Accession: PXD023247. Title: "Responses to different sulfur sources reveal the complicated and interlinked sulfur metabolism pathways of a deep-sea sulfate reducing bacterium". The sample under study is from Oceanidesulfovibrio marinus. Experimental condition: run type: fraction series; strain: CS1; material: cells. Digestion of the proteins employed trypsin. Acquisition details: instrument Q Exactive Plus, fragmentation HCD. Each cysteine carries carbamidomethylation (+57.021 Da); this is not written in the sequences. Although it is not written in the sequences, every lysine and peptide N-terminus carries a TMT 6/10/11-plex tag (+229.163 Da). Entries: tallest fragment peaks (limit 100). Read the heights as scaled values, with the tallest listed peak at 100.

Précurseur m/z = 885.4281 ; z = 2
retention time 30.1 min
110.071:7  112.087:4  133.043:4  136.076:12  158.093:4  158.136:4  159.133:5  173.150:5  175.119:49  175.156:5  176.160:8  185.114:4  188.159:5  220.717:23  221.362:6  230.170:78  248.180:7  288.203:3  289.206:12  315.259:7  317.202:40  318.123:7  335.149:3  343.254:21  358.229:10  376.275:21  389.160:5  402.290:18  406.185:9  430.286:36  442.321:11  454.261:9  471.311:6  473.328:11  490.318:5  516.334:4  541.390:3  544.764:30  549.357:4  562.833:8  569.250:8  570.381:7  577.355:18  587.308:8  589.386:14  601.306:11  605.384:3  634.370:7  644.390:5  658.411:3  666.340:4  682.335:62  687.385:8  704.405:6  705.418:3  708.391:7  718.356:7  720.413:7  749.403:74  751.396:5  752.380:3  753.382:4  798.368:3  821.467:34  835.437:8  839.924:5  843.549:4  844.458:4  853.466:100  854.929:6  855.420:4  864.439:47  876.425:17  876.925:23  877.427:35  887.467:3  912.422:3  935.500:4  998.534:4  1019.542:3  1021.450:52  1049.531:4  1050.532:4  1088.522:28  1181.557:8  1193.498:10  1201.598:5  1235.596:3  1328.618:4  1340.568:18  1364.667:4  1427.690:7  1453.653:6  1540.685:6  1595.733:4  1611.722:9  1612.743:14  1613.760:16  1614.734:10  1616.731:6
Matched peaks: 110.071 [immonium H] | 112.087 [immonium R-17] | 133.043 [immonium C(cam)] | 136.076 [immonium Y] | 158.093 [y1-17] | 175.119 [y1] | 230.170 [cleaved tag] | 289.206 [a1] | 317.202 [b1] | 318.123 [y2-17] | 335.149 [y2] | 389.160 [y3-17] | 402.290 [a2] | 406.185 [y3] | 430.286 [b2] | 544.764 [b8^2] | 549.357 [a3] | 569.250 [y4] | 577.355 [b3] | 601.306 [b9^2] | 634.370 [b4] | 682.335 [y5] | 718.356 [b11^2] | 749.403 [b5] | 798.368 [b12^2] | 876.425 [parent-18^2] | 876.925 [parent-18^2+i] | 877.427 [parent-18^2+2i] | 1021.450 [y8] | 1088.522 [b8] | 1193.498 [y10] | 1201.598 [b9] | 1340.568 [y11] | 1364.667 [b10] | 1453.653 [y12] | 1595.733 [b12]
ID: SIFGDHSDIYACR
Confidence: 0.99
Mods: only the fixed ones
Molecular formula: C74[13C]4H117N20[15N]O24S
Theoretical neutral mass: 1768.8406 Da
Mass error: +0.6 ppm
Explained intensity: 54%
Cleavages seen: 10 of 12
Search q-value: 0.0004
Protein match: Pyruvate:ferredoxin oxidoreductase (nifJ, A0ABX6NC80)
Observed mass: 1768.842 Da
Peptide ends: one end was not made by the enzyme
Order not fixed by the main ion series: H6-D8